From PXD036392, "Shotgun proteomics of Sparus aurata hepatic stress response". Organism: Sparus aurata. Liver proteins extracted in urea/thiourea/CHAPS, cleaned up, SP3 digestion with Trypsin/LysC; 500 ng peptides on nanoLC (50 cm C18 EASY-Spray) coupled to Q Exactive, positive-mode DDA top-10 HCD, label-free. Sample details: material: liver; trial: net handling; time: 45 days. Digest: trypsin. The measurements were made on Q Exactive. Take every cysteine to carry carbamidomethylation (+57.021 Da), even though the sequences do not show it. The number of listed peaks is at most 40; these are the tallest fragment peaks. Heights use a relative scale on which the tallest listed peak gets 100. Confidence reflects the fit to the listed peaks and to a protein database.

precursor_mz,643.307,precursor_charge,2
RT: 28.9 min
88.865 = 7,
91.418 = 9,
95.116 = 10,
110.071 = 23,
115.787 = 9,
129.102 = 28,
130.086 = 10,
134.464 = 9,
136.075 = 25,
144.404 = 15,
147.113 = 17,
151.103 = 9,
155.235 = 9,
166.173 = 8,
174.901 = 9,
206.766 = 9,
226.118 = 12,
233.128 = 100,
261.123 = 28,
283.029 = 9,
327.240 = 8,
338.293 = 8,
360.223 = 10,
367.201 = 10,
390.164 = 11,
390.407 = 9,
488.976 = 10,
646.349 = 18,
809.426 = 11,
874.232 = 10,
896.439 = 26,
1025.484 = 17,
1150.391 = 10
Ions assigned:
* 147.113 = y1
* 360.223 = y3
* 646.349 = y6
* 896.439 = y8
* 1025.484 = y9
* 261.123 = b2
* 390.164 = b3
* 129.102 = y1-H2O
* 130.086 = y1-NH3
* 233.128 = a2
* 136.075 = Y immonium
Call: PYESYTGQNVK
How sure: 0.99
Mods: none
Calculated mass: 1284.5986 Da
Intensity explained: 56%
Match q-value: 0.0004
Protein match: Vacuolar protein sorting 26 homolog B, like (VPS26B, A0A671U4B7)
Protein positions: 138-148
Organism: Sparus aurata
Residues whose order the peaks leave open: P1-Y2, S4-Y5, T6-Q8, N9-V10